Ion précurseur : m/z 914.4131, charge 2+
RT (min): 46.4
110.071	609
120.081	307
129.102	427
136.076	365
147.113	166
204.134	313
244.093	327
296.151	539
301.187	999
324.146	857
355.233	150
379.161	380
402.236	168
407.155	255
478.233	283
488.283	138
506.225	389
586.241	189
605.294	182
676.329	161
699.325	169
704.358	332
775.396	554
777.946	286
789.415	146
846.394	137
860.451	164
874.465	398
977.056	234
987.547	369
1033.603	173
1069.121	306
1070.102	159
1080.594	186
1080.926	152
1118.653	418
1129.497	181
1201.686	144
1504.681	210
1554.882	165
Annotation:
- 147.113: y1 +K
- 204.134: y2 +G
- 301.187: y3 +P
- 402.236: y4 +T
- 1129.497: y10
- 1504.681: y13 +FDI
- 324.146: b2 +HW
- 586.241: b4 +FD
- 699.325: b5 +I
- 846.394: b6 +F
- 129.102: y1-H2O
- 296.151: a2
- 110.071: immonium H
- 120.081: immonium F
Putative peptide: HWFDIFTDNCFTPGK - 99%
PTMs: none
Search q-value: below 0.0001
Protein match: N-acylglucosamine 2-epimerase (Amuc_1947, B2UNP4)
Protein's organism: Akkermansia muciniphila
Observed mass: 1826.812 Da
Apparently also in the isolation window: AGDYVVALAIVDPQKTLLVASENGLGK, 3+, precursor 914.51. Ions: b3 244.093, b4 407.155, y5 488.283, b5 506.225, b6 605.294, b7 676.329, y7 704.358, y8 775.396, b8 789.415, b9 860.451, y9 874.465, y10 987.547, y12 1201.686, y15 1554.882

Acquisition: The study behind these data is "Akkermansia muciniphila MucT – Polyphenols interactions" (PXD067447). The sample is from Akkermansia muciniphila ATCC BAA-835. Conditions of this sample: strain: MucT (ATCC BAA-835); material: cells; medium: basal medium; treatment: vehicle control; time: 12 h. The protease used was trypsin. Instrument and fragmentation method: Orbitrap Exploris 480, HCD.